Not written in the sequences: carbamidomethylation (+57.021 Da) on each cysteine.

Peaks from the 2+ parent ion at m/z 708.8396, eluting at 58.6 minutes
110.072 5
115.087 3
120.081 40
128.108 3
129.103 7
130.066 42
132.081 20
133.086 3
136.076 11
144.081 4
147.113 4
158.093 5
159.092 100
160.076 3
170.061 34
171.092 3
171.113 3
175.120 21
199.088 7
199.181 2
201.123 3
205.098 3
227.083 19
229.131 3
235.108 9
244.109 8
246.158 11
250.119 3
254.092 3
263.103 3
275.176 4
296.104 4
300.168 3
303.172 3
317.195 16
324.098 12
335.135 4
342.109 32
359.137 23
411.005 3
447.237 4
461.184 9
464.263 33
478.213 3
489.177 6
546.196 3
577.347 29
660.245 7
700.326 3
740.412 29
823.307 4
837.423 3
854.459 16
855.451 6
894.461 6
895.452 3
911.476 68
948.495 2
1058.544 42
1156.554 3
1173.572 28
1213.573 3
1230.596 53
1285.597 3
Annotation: 175.12 [y1 +R] | 246.16 [y2 +A] | 317.20 [y3 +A] | 464.26 [y4 +F] | 577.35 [y5 +L] | 740.41 [y6 +Y] | 854.46 [y7 +N] | 911.48 [y8 +G] | 1058.54 [y9 +F] | 1173.57 [y10 +D] | 1230.60 [y11 +G] | 244.11 [b2 +WG] | 359.14 [b3 +D] | 158.09 [y1-NH3] | 229.13 [y2-NH3] | 300.17 [y3-NH3] | 447.24 [y4-NH3] | 837.42 [y7-NH3] | 1156.55 [y10-NH3] | 1213.57 [y11-NH3] | 660.25 [b6-NH3] | 823.31 [b7-NH3] | 700.33 [parent-NH3^2] | 205.10 [int FG] | 235.11 [int DF-CO] | 263.10 [int DF] | 335.14 [int GNY] | 120.08 [Imm-F] | 136.08 [Imm-Y] | 159.09 [Imm-W]
Suggested sequence: WGDFGNYLFAAR (0.99)
Molecular formula: C68H89N17O17 | Monoisotopic mass: 1415.6622 Da | Precursor error: +1.7 ppm | Bonds covered: 11 of 11 | Precursor neutral mass: 1415.665 Da | Order not shown by the fragments: none

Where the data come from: Source organism: Fusarium graminearum. The study characterises heat shock-induced stress granule-like structures in the wheat pathogen Fusarium graminearum, using purification followed by RNA-seq and proteomics. Proteins in the stress granule-enriched fraction were compared with whole-cell lysate under heat shock to find putative stress granule components, such as the mRNA export factor FgYra1. Proteins were proteolysed with trypsin. The mass spectrometer used for acquisition was Q Exactive.